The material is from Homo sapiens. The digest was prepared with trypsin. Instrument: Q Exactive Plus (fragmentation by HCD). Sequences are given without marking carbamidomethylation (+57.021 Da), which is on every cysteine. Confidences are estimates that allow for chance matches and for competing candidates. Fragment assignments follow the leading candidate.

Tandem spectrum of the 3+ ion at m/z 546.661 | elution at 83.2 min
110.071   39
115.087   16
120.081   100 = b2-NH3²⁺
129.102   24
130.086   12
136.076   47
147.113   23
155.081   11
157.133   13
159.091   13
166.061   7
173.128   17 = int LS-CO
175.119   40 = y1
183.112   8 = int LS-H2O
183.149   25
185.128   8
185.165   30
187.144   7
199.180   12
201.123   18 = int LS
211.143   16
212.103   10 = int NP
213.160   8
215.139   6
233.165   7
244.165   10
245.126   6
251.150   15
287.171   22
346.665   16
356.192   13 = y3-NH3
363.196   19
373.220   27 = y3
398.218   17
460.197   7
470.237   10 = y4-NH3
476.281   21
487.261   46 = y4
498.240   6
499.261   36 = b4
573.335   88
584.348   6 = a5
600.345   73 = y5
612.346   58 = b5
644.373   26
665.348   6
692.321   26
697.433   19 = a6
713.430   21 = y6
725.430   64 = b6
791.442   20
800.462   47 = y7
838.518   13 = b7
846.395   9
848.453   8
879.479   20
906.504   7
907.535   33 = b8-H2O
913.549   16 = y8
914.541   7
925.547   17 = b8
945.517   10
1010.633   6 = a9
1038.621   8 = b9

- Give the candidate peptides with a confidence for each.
  RVNELLLSILNPTR
P(correct): 99%

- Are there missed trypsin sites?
  1, after R1.